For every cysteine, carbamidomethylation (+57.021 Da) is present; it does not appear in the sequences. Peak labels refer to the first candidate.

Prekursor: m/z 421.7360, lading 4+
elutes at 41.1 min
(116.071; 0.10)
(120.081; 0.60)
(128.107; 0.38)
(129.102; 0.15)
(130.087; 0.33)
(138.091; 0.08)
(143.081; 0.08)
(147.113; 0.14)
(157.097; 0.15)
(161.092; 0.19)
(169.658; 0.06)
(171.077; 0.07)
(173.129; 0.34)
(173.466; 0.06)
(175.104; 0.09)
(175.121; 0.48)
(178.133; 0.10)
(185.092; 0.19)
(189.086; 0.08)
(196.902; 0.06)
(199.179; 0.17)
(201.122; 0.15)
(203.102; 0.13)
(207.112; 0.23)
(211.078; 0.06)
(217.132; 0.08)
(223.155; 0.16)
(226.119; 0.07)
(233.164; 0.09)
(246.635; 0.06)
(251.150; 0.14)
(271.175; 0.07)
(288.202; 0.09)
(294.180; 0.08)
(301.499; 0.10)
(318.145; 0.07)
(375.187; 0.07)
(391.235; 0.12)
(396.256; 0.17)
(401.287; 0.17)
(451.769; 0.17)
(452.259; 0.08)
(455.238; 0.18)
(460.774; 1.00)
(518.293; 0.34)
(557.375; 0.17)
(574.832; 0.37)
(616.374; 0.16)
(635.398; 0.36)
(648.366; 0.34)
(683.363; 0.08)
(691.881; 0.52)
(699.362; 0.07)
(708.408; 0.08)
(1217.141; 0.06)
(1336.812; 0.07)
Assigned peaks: 175.121 y1, 288.202 y2, 401.287 y3, 635.398 y5, 396.256 y6++, 460.774 y7++, 518.293 y8++, 574.832 y9++, 648.366 y10++, 691.881 y11++, 201.122 b2, 271.175 y2-NH3, 451.769 y7-H2O++, 452.259 y7-NH3++, 683.363 y11-NH3++, 173.129 a2, 161.092 int(TS-CO), 171.077 int(TS-H2O), 185.092 int(TT-H2O), 189.086 int(TS), 203.102 int(TT), 223.155 int(HL-CO), 251.150 int(HL), 120.081 Imm-F
Call: VTTSFIDERPHLLR - 99%
Modifications: none
Elemental formula: C75H122N22O22
Source protein: Pyruvate carboxylase (OGH68_01335, A0ABY6HZW2)
Stretches of unproven order: V1-T2, P10-H11

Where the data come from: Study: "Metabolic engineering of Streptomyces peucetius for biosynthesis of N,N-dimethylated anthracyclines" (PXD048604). Species of origin: Streptomyces peucetius subsp. caesius. The digesting enzyme was trypsin. Fragmentation was carried out by HCD, with Q Exactive HF as the instrument.